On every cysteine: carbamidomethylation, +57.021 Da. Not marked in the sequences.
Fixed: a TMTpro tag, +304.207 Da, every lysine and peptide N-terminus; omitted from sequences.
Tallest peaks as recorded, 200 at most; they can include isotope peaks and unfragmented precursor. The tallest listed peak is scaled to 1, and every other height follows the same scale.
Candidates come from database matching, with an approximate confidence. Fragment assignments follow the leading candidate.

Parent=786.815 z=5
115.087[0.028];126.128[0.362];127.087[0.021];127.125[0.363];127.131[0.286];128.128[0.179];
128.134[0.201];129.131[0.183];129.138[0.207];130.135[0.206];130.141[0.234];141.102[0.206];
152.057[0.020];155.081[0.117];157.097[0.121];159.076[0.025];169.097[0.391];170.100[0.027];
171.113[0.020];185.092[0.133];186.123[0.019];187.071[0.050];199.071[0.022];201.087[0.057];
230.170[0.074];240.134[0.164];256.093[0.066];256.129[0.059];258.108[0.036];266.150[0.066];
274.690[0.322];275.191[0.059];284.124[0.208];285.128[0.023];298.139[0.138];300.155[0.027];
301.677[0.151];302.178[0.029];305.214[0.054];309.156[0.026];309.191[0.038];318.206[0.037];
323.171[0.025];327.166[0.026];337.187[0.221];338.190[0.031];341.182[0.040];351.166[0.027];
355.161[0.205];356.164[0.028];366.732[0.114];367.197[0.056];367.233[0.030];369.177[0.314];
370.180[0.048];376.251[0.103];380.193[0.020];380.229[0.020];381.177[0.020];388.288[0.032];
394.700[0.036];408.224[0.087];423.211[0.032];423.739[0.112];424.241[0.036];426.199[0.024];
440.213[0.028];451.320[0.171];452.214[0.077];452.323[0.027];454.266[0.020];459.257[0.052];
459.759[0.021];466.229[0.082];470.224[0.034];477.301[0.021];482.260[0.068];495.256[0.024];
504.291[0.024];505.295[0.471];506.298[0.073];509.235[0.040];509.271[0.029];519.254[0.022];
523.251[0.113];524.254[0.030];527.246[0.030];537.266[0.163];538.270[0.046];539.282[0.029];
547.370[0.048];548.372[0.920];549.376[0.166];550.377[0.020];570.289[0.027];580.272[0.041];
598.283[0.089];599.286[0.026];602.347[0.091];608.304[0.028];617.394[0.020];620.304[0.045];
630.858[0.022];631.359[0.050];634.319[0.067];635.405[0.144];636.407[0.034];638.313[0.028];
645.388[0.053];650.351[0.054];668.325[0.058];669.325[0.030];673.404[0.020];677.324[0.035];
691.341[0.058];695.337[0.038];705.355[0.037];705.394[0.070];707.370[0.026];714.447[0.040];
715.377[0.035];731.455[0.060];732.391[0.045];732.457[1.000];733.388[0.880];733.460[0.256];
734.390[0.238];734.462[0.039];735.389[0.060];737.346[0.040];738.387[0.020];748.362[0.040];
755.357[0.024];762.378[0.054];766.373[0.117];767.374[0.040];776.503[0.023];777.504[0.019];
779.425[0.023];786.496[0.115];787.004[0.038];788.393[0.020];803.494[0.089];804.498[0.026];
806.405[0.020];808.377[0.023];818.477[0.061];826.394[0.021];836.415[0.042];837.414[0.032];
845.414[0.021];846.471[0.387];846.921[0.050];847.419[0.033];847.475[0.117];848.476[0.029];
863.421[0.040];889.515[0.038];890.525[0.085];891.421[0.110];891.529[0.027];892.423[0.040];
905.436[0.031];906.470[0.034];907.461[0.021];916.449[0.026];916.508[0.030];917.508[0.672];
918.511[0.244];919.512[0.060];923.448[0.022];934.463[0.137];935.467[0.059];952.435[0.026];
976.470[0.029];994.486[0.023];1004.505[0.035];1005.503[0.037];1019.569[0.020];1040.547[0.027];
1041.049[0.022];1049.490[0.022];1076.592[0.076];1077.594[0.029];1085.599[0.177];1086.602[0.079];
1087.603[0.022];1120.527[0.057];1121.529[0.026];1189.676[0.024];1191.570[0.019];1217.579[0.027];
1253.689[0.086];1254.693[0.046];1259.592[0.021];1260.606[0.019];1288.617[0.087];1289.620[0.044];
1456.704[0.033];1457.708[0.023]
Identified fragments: 451.320 y1; 548.372 y2; 274.690 y2++; 635.405 y3; 318.206 y3++; 732.457 y4; 366.732 y4++; 803.494 y5; 890.525 y6; 1019.569 y7; 1076.592 y8; 1189.676 y9; 779.425 y13++; 1040.547 y19++; 376.251 b1; 505.295 b2; 602.347 b3; 733.388 b4; 846.471 b5; 917.508 b6; 1085.599 b8; 1253.689 b10; 617.394 y3-H2O; 714.447 y4-H2O; 715.377 b4-H2O; 477.301 a2; 705.394 a4; 818.477 a5; 889.515 a6; 127.087 int(PG-CO); 141.102 int(AP-CO); 155.081 int(PG); 157.097 int(PS-CO); 159.076 int(TG); 169.097 int(AP); 171.113 int(LG); 185.092 int(PS); 187.071 int(GE); 201.087 int(AE); 240.134 int(APA); 256.129 int(SAP); 258.108 int(GEA); 266.150 int(PAP); 284.124 int(PGE); 298.139 int(PAE); 300.155 int(ELG); 327.166 int(TGAP); 337.187 int(APAP); 355.161 int(APGE); 369.177 int(APAE); 408.224 int(PAPAA); 452.214 int(PGEAP); 466.229 int(PAPAE); 470.224 int(PAEAT); 482.260 int(PAAEL); 523.251 int(PGEAPA); 527.246 int(PAEATG); 537.266 int(PAPAEA); 539.282 int(PAAELG); 305.214 cleaved tag; 126.128 reporter ion; 127.125 reporter ion; 127.131 reporter ion; 128.128 reporter ion; 128.134 reporter ion; 129.131 reporter ion; 129.138 reporter ion; 130.135 reporter ion; 130.141 reporter ion; 170.100 int(AP) M+1; 275.191 y2++ M+1; 285.128 int(PGE) M+1; 338.190 int(APAP) M+1; 356.164 int(APGE) M+1; 367.233 y4++ M+1; 370.180 int(APAE) M+1; 452.323 y1 M+1; 506.298 b2 M+1; 524.254 int(PGEAPA) M+1; 538.270 int(PAPAEA) M+1; 549.376 y2 M+1; 550.377 y2 M+2; 636.407 y3 M+1; 733.460 y4 M+1; 734.390 b4 M+1; 734.462 y4 M+2; 735.389 b4 M+2; 804.498 y5 M+1; 847.475 b5 M+1; 848.476 b5 M+2; 891.529 y6 M+1; 918.511 b6 M+1; 919.512 b6 M+2; 1041.049 y19++ M+1; 1077.594 y8 M+1; 1086.602 b8 M+1; 1087.603 b8 M+2; 1254.693 b10 M+1
Top candidate: AEPMLAPAPAPAEATGAPGEAPAPAAELGESAPSPK - 0.90
Modified residues: only the fixed ones
Chemical formula: C161[13C]14H279N39[15N]4O56S
Theoretical neutral mass: 3929.0378 Da
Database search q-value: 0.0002
Source protein: Myosin-binding protein C, cardiac-type (MYBPC3, Q14896)
Residues: 100-135
Organism: Homo sapiens
Measured neutral mass: 3929.039 Da
Order not shown by the fragments: P7-A8, P9-A10, P11-A17, P18-A23, P24-E27

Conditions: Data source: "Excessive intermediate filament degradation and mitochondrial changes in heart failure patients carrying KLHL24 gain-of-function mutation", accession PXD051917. In terms of species, the sample is from Homo sapiens. Enzyme: trypsin. Fragmentation was carried out by HCD, with Orbitrap Exploris 480 as the instrument.